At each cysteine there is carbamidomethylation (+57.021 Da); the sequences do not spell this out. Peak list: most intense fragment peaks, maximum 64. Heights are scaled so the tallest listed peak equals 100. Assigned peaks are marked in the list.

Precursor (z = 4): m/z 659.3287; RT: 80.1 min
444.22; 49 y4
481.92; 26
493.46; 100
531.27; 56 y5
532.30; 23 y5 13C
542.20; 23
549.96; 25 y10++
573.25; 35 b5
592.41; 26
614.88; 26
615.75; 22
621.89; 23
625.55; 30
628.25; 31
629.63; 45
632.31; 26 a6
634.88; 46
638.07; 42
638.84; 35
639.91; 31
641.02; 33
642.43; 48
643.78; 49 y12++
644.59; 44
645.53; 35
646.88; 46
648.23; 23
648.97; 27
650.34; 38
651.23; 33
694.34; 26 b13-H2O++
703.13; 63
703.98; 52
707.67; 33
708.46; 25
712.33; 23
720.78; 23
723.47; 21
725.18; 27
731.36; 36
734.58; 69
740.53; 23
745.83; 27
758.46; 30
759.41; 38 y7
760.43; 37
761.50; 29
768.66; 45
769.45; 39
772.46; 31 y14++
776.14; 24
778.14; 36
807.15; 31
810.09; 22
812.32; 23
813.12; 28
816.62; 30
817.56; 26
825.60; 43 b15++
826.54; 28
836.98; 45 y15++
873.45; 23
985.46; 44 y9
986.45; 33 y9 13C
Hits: {"QLFALSCAAEEQGMLPEDLSGVIR": "99%"}
Modifications: only the fixed ones
Chemical formula: C113H184N30O38S2
Error: +1.1 ppm
Share of listed intensity explained: 23%
Cleavages seen: 9 of 23
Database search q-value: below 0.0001

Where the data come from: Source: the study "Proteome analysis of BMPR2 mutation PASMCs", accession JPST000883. The material is from Mus musculus. Recorded for this sample: material: pulmonary artery smooth muscle cells; treatment: hypoxia. The sample was digested using trypsin. Measurements were performed with Orbitrap Fusion ETD as the instrument. Fragment tolerance: 0.5 m/z.